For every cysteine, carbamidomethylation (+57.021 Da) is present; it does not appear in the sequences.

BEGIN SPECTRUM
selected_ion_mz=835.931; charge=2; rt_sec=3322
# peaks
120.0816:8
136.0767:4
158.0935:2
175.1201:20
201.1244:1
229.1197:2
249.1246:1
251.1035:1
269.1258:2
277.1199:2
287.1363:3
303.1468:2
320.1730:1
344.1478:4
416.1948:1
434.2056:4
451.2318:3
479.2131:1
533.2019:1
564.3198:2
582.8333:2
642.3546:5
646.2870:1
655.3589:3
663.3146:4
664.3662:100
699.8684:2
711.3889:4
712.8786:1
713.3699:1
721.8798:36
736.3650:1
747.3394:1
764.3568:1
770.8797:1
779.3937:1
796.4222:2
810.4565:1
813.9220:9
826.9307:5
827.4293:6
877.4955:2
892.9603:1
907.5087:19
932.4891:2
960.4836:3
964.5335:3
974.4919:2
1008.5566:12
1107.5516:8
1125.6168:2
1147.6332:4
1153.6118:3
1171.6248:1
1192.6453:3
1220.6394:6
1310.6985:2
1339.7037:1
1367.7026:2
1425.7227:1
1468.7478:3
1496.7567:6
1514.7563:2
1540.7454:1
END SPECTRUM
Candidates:
1. LDDYRTPVFIFER (confidence 99%)
Chemical formula: C78H115N19O22
Monoisotopic mass: 1669.8464 Da
Intensity explained: 88%
Order taken from the database: none
Fragment assignments:
mz,ion
175.1201,y(1)
451.2318,y(3)
564.3198,y(4)
711.3889,y(5)
810.4565,y(6)
907.5087,y(7)
1008.5566,y(8)
582.8333,y(9)++
664.3662,y(10)++
721.8798,y(11)++
779.3937,y(12)++
229.1197,b(2)
344.1478,b(3)
663.3146,b(5)
764.3568,b(6)
960.4836,b(8)
1107.5516,b(9)
1220.6394,b(10)
1367.7026,b(11)
1496.7567,b(12)
158.0935,y(1)-NH3
287.1363,y(2)-NH3
434.2056,y(3)-NH3
1147.6332,y(9)-NH3
1310.6985,y(10)-NH3
655.3589,y(10)-H2O++
1425.7227,y(11)-NH3
712.8786,y(11)-H2O++
713.3699,y(11)-NH3++
1540.7454,y(12)-NH3
770.8797,y(12)-NH3++
646.2870,b(5)-NH3
747.3394,b(6)-NH3
201.1244,a(2)
736.3650,a(6)
932.4891,a(8)
1192.6453,a(10)
1468.7478,a(12)
826.9307,precursor-H2O++
827.4293,precursor-NH3++
249.1246,int. FE-CO
277.1199,int. FE
320.1730,int. YR
120.0816,imm. F
136.0767,imm. Y

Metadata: Digest: trypsin. MS instrument: Orbitrap Exploris 480 | fragmentation: HCD.